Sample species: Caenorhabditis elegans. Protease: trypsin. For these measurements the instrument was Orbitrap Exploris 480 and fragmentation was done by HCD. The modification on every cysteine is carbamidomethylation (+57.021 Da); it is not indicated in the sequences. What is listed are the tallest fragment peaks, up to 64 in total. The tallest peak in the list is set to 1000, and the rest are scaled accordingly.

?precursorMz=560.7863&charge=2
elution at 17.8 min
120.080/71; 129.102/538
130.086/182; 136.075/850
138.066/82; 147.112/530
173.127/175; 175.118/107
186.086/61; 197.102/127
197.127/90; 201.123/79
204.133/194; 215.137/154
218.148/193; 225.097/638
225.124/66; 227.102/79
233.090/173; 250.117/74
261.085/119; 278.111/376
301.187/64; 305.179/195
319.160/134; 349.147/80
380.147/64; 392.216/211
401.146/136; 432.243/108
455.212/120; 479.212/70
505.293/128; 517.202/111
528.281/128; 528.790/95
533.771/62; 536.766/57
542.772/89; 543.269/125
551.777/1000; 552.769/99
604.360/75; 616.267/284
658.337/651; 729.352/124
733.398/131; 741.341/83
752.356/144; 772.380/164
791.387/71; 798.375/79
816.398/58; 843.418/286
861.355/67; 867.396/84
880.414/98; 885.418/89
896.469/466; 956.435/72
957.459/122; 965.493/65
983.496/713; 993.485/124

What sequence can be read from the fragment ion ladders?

The 2+ precursor at m/z 560.7863 corresponds to a neutral mass of 1119.558 Da.

Reading from the C-terminal end, the y series starts at water plus a proton (19.018):
y1 147.112: +128.094 = K
y2 218.148: +71.036 = A
y3 305.179: +87.031 = S
y4 392.216: +87.037 = S
y5 505.293: +113.077 = L/I
y6 604.360: +99.067 = V
y7 733.398: +129.038 = E
y8 896.469: +163.071 = Y
y9 983.496: +87.027 = S
Whole peptide (MH+) minus the last y ion: 137.07 = H

The b ions, taken from the N-terminus, build up from a proton (1.007):
b2 225.097: +224.090 = possibly H + S (order not shown)
b4 517.202: +292.105 = possibly E + Y (order not shown)
b5 616.267: +99.065 = V
b6 729.352: +113.085 = L/I
b7 816.398: +87.046 = S
What remains between the final b ion and the whole peptide (MH+, less water)? 286.16 = residues not identified by this step

HSYEVLSSAK is the matched peptide, and its calculated mass is 1119.556 Da. These steps cannot tell L from I.

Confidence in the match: 0.99
Annotated peaks: y(1) (147.11), y(2) (218.15), y(3) (305.18), y(4) (392.22), y(5) (505.29), y(6) (604.36), y(7) (733.40), y(8) (896.47), y(9) (983.50), b(2) (225.10), b(4) (517.20), b(5) (616.27), b(6) (729.35), b(7) (816.40), y(1)-18 (129.10), y(1)-17 (130.09), y(2)-17 (201.12), y(9)-18 (965.49), b(7)-18 (798.38), b(8)-18 (885.42), b(9)-18 (956.44), a(2) (197.10), parent-18^2 (551.78), SYEV internal (479.21), Imm-Y (136.08)